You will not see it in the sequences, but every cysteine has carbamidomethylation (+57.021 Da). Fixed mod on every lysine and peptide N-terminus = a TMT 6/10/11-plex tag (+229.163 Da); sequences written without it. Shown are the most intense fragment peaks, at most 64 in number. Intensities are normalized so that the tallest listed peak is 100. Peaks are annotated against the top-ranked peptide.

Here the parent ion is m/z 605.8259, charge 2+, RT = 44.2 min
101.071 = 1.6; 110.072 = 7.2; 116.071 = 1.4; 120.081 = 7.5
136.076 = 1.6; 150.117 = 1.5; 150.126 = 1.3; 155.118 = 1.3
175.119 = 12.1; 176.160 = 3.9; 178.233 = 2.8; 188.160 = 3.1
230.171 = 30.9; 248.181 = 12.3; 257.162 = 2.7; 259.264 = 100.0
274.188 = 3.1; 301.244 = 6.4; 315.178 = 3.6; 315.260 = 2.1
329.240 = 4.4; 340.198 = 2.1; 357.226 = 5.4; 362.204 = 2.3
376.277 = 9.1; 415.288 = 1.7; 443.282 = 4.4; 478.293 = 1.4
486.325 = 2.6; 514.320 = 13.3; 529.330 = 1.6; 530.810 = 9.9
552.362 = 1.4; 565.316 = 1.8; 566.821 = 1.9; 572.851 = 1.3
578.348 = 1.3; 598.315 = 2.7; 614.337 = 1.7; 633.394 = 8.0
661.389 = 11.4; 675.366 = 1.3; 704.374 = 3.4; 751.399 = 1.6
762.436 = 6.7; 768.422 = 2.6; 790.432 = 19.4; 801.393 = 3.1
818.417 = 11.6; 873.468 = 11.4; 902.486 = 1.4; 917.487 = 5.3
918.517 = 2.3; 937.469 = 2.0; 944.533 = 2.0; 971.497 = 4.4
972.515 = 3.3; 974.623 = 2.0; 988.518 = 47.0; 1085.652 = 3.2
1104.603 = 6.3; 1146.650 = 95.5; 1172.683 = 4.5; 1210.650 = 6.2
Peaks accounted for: {"175.119": "y1", "274.188": "y2", "329.240": "b1", "443.282": "b2", "514.320": "b3", "661.389": "b4", "790.432": "b5", "937.469": "b6", "257.162": "y2-NH3", "357.226": "y3-CH4SO", "704.374": "y6-CH4SO", "818.417": "y7-CH4SO", "873.468": "b6-CH4SO", "301.244": "a1", "415.288": "a2", "486.325": "a3", "633.394": "a4", "762.436": "a5", "1210.650": "precursor", "120.081": "imm(F)", "230.171": "intact tag"}
Rank 1: VNAFEM(+15.99)VR
P(correct): 0.99
Chemical formula: C50[13C]4H88N13[15N]O15S
Mass error: -0.5 ppm
Cleavages seen: 7 of 7
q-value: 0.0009
Protein match: Bacilliredoxin reductase Bdr (bdr, P50736)
Protein positions: 91-98
Observed mass: 1209.637 Da
Order not shown by the fragments: none

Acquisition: The specimen is from Bacillus subtilis PY79. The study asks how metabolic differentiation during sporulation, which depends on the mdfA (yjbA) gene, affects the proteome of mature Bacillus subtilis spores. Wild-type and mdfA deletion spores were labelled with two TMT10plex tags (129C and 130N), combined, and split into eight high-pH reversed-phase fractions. Conditions of this sample: strain: PY79; material: mature spores; extract: high pH reversed-phase peptide fraction; fraction: 5. The digest was prepared with trypsin. Acquired on Orbitrap Fusion.